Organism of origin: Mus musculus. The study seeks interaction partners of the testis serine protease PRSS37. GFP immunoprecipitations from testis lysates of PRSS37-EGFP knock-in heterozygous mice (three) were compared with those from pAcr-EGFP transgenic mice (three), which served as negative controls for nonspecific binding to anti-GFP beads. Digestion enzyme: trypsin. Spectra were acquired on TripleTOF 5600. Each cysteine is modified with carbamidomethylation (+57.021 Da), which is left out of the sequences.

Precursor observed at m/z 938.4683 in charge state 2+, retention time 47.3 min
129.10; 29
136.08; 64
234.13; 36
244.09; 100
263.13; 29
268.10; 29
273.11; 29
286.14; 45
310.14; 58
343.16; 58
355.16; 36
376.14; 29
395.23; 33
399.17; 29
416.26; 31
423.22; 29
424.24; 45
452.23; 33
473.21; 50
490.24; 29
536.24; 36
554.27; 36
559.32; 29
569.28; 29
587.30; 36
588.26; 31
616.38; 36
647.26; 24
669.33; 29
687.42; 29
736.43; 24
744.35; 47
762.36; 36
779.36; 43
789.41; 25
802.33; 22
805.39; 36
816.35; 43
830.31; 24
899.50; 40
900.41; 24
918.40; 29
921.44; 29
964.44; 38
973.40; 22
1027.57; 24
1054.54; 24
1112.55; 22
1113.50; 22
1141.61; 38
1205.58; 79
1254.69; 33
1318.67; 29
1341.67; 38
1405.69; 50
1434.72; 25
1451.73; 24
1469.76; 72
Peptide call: NEVQSLNQEM(ox)ASLLQR
Assignment confidence: 99%
Molecular formula: C76H130N24O29S
Theoretical neutral mass: 1874.9156 Da
Mass error: +3.4 ppm
Share of listed intensity explained: 23%
Bond coverage: 8 of 15
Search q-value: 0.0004
Protein match: Golgin subfamily A member 5 (Golga5, Q9QYE6)
Location: 234-249
Organism: Mus musculus
Explained peaks: 416.26 [y3], 616.38 [y5], 687.42 [y6], 1205.58 [y10], 1318.67 [y11], 1405.69 [y12], 244.09 [b2], 343.16 [b3], 1469.76 [y13-64]